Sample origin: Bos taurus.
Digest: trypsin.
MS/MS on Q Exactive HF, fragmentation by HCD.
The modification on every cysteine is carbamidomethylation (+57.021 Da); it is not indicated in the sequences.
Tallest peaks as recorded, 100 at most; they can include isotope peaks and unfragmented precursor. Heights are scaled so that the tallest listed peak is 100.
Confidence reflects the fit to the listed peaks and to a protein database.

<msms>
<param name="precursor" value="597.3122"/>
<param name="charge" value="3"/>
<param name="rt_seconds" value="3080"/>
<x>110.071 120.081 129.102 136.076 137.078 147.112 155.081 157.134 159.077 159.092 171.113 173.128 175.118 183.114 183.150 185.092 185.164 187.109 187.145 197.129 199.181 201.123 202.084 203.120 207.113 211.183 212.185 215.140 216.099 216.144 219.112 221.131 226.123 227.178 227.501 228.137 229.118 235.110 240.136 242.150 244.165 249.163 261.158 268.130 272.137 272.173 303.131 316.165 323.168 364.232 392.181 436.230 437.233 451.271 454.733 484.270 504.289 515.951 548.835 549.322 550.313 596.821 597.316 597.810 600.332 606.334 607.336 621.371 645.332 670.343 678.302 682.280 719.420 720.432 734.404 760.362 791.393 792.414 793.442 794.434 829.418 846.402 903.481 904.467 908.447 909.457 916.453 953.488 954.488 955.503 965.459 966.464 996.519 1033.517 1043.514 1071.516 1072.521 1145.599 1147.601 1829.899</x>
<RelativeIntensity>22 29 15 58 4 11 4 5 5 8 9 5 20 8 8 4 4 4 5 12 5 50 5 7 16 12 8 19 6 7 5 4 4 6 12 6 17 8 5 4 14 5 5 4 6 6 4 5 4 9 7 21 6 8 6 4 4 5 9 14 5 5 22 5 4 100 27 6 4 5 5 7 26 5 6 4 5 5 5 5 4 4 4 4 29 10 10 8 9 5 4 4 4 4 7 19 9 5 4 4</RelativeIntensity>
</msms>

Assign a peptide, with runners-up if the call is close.
LLHSLGGDDYLGLFNR, very high, 99%

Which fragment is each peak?
110.071 is imm(H), 120.081 is imm(F), 136.076 is imm(Y), 137.078 is imm(Y)+i, 171.113 is internal LG, 173.128 is internal SL-CO, 175.118 is y1, 183.114 is internal SL-H2O, 199.181 is a2, 201.123 is internal SL, 227.178 is b2, 228.137 is internal LGG, 261.158 is internal LF, 272.137 is y2-NH3, 364.232 is b3, 392.181 is internal DYL, 436.230 is y3, 437.233 is y3+i, 451.271 is b4, 454.733 is b9^2, 549.322 is y4, 597.316 is parent^3, 606.334 is y5, 607.336 is y5+i, 621.371 is b6, 670.343 is y12^2, 719.420 is y6, 908.447 is b9, 909.457 is b9+i, 1043.514 is a10, 1071.516 is b10, 1072.521 is b10+i

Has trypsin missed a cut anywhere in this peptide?
Zero.

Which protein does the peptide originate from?
Prenylcysteine oxidase 1 (PCYOX1, F1N2K1), residues 185 to 200.

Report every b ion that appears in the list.
b2, b3, b4, b6, b9 and b10.